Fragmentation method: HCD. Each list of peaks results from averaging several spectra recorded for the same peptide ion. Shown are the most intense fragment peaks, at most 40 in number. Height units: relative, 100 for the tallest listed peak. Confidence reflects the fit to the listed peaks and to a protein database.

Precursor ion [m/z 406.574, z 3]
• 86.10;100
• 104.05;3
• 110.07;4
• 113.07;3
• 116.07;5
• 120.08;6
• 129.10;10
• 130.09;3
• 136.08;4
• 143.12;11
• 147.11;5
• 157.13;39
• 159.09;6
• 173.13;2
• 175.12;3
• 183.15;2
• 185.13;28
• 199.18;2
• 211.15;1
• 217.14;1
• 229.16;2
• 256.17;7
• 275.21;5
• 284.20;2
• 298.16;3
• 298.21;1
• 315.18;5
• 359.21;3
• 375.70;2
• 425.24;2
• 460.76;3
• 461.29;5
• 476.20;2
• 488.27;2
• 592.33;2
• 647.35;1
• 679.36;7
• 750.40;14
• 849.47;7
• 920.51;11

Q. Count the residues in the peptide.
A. 11 residues long.

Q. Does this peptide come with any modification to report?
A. No.

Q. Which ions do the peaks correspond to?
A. 147.11 (y1+) | 275.21 (y2+) | 461.29 (y3+) | 592.33 (y4+) | 679.36 (y5+) | 750.40 (y6+) | 375.70 (y6++) | 849.47 (y7+) | 425.24 (y7++) | 920.51 (y8+) | 460.76 (y8++) | 185.13 (b2+) | 298.21 (b3+) | 129.10 (y1-H2O+) | 130.09 (y1-NH3+) | 157.13 (a2+) | 256.17 (internal AIA) | 284.20 (internal IAV) | 315.18 (internal WK) | 476.20 (internal ASMW) | 86.10 (immonium L/I) | 104.05 (immonium M) | 159.09 (immonium W)

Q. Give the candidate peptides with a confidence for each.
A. IAIAVASMWKK 99%